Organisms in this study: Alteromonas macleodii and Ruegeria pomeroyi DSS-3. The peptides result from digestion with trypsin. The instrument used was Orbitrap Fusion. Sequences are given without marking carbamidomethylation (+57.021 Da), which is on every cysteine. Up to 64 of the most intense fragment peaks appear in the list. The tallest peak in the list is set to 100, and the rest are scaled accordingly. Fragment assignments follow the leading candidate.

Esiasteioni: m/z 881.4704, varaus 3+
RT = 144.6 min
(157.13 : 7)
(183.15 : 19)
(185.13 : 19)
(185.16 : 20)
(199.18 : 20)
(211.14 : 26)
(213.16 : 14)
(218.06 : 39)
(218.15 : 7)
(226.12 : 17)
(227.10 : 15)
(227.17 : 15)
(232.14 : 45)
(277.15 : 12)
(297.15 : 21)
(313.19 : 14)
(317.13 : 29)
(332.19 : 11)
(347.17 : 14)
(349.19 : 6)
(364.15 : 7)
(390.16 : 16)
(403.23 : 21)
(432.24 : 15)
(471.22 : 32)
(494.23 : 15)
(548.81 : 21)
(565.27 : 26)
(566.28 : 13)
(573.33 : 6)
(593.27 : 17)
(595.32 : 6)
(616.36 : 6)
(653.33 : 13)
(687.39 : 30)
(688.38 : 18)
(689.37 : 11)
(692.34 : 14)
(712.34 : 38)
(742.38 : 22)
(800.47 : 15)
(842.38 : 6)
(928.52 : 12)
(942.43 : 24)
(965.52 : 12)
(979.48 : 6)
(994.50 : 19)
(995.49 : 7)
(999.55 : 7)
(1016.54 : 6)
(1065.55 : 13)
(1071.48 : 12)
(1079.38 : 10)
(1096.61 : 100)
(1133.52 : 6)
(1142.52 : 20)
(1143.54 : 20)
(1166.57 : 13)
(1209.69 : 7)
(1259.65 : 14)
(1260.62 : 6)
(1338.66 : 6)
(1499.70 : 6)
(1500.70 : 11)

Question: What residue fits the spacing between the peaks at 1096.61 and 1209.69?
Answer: Gap 113.08: leucine or isoleucine (L/I), residue mass 113.08.

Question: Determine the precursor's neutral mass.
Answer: First m/z − 1.00728, then × 3: 2641.389 Da.

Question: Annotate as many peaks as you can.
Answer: 218.15 [y2]; 332.19 [y3]; 403.23 [y4]; 573.33 [y6]; 800.47 [y8]; 928.52 [y9]; 999.55 [y10]; 1096.61 [y11]; 548.81 [y11++]; 1209.69 [y12]; 218.06 [b2]; 317.13 [b3]; 593.27 [b5]; 692.34 [b6]; 297.15 [PAQ internal]; 313.19 [AQI internal]; 471.22 [PLME internal]; 595.32 [PAQINA internal]

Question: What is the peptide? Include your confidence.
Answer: GCVYLVPLMESLALPAQINAVANAK (prob. 99%)

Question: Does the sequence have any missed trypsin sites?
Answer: Missed cleavages: none.

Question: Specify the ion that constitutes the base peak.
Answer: The annotation at m/z 1096.61 is y11, which stands for the last 11 residues (PAQINAVANAK), charge 1+.